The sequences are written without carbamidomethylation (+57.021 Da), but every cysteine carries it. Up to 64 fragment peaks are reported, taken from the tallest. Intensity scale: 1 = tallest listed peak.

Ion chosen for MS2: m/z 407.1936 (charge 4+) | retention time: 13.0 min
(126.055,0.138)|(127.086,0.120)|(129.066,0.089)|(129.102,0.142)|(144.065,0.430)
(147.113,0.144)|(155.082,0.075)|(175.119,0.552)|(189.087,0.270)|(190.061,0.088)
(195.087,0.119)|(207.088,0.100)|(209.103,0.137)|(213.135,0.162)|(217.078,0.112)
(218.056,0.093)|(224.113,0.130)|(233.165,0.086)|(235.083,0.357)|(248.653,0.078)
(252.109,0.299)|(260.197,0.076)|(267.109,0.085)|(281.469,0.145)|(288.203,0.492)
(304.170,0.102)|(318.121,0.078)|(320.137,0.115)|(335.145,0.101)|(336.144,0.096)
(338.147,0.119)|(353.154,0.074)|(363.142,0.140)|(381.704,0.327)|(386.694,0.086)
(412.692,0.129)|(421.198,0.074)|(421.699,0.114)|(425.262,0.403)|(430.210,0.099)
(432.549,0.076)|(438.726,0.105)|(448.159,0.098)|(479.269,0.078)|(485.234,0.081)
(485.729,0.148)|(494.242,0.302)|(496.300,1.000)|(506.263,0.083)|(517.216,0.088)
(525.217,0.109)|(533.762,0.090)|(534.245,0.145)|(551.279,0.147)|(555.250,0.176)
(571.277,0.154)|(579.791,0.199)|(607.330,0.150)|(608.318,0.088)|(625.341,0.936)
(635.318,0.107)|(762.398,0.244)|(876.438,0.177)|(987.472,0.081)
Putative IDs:
1) DTNHGPQNHEAHLR (prob. 99%)
Monoisotopic mass: 1624.7455 Da
Precursor error: -0.1 ppm
Share of listed intensity explained: 66%
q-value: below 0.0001
Protein match: Cytosolic 10-formyltetrahydrofolate dehydrogenase (Aldh1l1, Q8R0Y6)
Position in protein: 743-756
Neutral mass: 1624.745 Da
Peaks accounted for:
(126.055,0.138) n/a|(127.086,0.120) internal GP-CO|(129.066,0.089) n/a|(129.102,0.142) n/a|(144.065,0.430) n/a
(147.113,0.144) n/a|(155.082,0.075) internal GP|(175.119,0.552) y1|(189.087,0.270) a2|(190.061,0.088) n/a
(195.087,0.119) internal HG|(207.088,0.100) n/a|(209.103,0.137) internal AH|(213.135,0.162) y3 2+|(217.078,0.112) n/a
(218.056,0.093) n/a|(224.113,0.130) internal NH-CO|(233.165,0.086) n/a|(235.083,0.357) n/a|(248.653,0.078) y4 2+
(252.109,0.299) internal NH|(260.197,0.076) n/a|(267.109,0.085) internal HE|(281.469,0.145) n/a|(288.203,0.492) y2
(304.170,0.102) y5-H2O 2+|(318.121,0.078) n/a|(320.137,0.115) internal HEA-H2O|(335.145,0.101) internal TNH-H2O|(336.144,0.096) n/a
(338.147,0.119) internal HEA|(353.154,0.074) internal TNH|(363.142,0.140) n/a|(381.704,0.327) y6 2+|(386.694,0.086) n/a
(412.692,0.129) n/a|(421.198,0.074) n/a|(421.699,0.114) n/a|(425.262,0.403) y3|(430.210,0.099) y7-NH3 2+
(432.549,0.076) y11 3+|(438.726,0.105) y7 2+|(448.159,0.098) n/a|(479.269,0.078) y4-NH3|(485.234,0.081) n/a
(485.729,0.148) n/a|(494.242,0.302) y8-NH3 2+|(496.300,1.000) y4|(506.263,0.083) n/a|(517.216,0.088) n/a
(525.217,0.109) n/a|(533.762,0.090) n/a|(534.245,0.145) n/a|(551.279,0.147) y9 2+|(555.250,0.176) n/a
(571.277,0.154) y10-NH3 2+|(579.791,0.199) y10 2+|(607.330,0.150) y5-H2O|(608.318,0.088) y5-NH3|(625.341,0.936) y5
(635.318,0.107) n/a|(762.398,0.244) y6|(876.438,0.177) y7|(987.472,0.081) y8-NH3

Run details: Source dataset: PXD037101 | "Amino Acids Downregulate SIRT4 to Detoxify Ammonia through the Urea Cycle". organism=Mus musculus. Sample conditions: material: liver; extract: carbamyl-lysine peptide immunoenrichment. Protein digestion was performed with trypsin. Acquired on Orbitrap Fusion Lumos with HCD.